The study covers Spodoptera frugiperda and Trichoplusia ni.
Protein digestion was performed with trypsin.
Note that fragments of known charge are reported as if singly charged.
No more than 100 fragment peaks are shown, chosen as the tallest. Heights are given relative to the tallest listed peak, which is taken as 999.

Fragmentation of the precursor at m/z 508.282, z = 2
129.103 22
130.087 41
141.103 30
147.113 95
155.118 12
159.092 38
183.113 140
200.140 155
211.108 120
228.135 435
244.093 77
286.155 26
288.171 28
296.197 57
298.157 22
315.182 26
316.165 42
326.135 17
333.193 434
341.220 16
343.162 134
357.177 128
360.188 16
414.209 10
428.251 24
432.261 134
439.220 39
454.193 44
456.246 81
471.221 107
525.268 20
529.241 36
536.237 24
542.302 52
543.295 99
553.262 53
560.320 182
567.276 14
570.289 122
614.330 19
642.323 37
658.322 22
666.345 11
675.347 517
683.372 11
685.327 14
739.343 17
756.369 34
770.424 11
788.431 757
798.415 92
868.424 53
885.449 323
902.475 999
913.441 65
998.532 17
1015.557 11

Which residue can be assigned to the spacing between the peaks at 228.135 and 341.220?
The gap amounts to 113.085; the matching residue is leucine or isoleucine (L/I) at residue mass 113.084.

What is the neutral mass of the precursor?
1014.549 Da = 2 × (m/z − 1.00728).

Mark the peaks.
y1 = 147.113; y2 = 333.193; y3 = 432.261; y4 = 560.320; y5 = 675.347; y6 = 788.431; y7 = 902.475; b2 = 228.135; b3 = 341.220; b4 = 456.246; b6 = 683.372; y1-H2O = 129.103; y1-NH3 = 130.087; y2-H2O = 315.182; y2-NH3 = 316.165; y4-NH3 = 543.295; y5-NH3 = 658.322; y6-H2O = 770.424; y7-NH3 = 885.449; b2-NH3 = 211.108; b4-NH3 = 439.220; b5-NH3 = 567.276; b6-NH3 = 666.345; a2 = 200.140; a4 = 428.251; parent = 1015.557; int(DQ) = 244.093; int(VW) = 286.155; int(NID) = 343.162; int(IDQ) = 357.177; int(NIDQ) = 471.221; int(DQVW) = 529.241; immonium W = 159.092

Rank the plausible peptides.
* INIDQVWK, 99%

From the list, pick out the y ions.
y1, y2, y3, y4, y5, y6 and y7.